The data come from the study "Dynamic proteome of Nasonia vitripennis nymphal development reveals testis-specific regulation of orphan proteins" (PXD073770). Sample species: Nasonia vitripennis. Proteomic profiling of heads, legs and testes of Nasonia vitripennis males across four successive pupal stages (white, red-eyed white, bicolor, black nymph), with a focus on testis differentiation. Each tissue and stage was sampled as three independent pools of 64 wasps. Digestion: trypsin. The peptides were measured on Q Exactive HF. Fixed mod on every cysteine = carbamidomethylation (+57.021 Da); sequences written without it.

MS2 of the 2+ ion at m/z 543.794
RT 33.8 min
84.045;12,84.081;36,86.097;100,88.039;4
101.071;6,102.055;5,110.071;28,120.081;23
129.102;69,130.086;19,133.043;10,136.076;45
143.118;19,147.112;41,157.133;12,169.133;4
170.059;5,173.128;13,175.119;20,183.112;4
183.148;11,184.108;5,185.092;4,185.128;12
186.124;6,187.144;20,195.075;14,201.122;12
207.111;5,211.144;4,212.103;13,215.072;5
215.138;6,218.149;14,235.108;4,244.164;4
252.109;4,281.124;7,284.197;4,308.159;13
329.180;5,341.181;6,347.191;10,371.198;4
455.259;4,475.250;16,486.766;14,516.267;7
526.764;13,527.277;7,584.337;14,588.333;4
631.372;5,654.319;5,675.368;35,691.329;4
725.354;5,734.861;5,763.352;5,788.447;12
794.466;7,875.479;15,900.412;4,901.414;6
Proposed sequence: NPSISLQEAK
Chance of being right: 99%
Formula: C46H79N13O17
Calculated mass: 1085.5717 Da
Share of listed intensity explained: 54%
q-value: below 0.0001
Protein: Uncharacterized protein (A0A7M7J117)
Position in protein: 5-14
Residues the ladder does not order: none
What each peak is: 147.112 is y1, 218.149 is y2, 347.191 is y3, 475.250 is y4, 588.333 is y5, 675.368 is y6, 788.447 is y7, 875.479 is y8, 486.766 is y9(2+), 212.103 is b2, 129.102 is y1-H2O, 130.086 is y1-NH3, 201.122 is y2-NH3, 329.180 is y3-H2O, 195.075 is b2-NH3, 281.124 is b3-H2O, 184.108 is a2, 84.045 is Imm-E-H2O, 84.081 is Imm-K-NH3, 86.097 is Imm-L/I, 101.071 is Imm-Q, 102.055 is Imm-E